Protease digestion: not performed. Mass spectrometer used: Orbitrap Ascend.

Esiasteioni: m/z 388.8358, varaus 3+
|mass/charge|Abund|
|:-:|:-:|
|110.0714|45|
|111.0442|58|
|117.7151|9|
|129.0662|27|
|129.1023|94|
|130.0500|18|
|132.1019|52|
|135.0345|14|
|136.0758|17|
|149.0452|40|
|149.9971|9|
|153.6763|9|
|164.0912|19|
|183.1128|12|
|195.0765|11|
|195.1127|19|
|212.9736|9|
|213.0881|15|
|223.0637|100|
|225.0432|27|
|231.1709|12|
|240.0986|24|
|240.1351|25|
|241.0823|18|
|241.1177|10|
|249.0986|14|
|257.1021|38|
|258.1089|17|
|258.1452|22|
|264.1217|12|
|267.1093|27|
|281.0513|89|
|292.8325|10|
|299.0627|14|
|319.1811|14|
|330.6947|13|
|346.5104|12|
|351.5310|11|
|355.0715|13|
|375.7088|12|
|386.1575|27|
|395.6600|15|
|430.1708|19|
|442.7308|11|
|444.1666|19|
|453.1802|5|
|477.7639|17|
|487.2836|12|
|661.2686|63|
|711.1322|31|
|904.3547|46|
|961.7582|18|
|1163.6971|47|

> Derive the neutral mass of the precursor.
It is 1163.486 Da, since (m/z − 1.00728) × 3 gives that value.

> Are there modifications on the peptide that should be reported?
No, nothing to report.

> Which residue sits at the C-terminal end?
Leucine or isoleucine [L/I].

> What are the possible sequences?
HEHEQENEL
Match probability: 99%

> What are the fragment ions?
b5 at 661.2686; y1 at 132.1019; b7 at 904.3547; imm H at 110.0714; b2 at 267.1093; b3-H2O at 386.1575; b7-NH3^2 at 444.1666; b6^2 at 395.6600; b2-H2O at 249.0986

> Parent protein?
Serine/threonine-protein kinase TAO3 (TAOK3, Q9H2K8), residues 449 to 457.

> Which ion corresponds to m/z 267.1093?
The identity of the m/z 267.1093 peak is b2: the first 2 residues (HE), charge 1+.

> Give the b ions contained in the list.
b2, b5, b6 and b7.

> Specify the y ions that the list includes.
y1.